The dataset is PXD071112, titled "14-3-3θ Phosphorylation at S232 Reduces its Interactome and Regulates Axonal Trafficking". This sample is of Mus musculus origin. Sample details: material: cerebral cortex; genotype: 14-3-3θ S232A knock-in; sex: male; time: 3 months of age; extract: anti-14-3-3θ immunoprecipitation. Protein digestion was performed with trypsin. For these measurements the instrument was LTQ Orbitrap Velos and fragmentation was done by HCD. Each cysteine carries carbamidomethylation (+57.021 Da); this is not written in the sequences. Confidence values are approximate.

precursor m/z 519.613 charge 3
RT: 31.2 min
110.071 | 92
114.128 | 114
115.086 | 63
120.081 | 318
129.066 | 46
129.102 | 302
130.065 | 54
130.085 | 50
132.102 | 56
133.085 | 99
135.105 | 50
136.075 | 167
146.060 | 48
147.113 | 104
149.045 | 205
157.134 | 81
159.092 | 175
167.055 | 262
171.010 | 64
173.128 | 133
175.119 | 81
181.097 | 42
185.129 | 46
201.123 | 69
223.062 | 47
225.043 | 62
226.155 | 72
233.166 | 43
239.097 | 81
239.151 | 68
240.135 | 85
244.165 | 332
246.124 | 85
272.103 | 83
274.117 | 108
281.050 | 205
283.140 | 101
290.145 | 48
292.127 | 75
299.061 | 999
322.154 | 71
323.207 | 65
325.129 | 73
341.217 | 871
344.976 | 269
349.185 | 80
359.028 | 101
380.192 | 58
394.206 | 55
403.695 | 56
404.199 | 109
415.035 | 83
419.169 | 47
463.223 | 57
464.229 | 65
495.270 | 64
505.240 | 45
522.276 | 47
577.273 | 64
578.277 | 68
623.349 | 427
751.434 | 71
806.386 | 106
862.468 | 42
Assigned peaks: 147.113 = y1 +K; 244.165 = y2 +P; 341.217 = y3 +P; 623.349 = y6 +PGQ; 201.123 = b2 +LS; 806.386 = b6; 129.102 = y1-H2O; 130.085 = y1-NH3; 226.155 = y2-H2O; 323.207 = y3-H2O; 862.468 = y8-NH3; 173.128 = a2; 283.140 = internal PGQ; 380.192 = internal PGQP; 120.081 = imm(F); 159.092 = imm(W)
Top hit: LSW(ox)FQQKPGQPPK, 0.70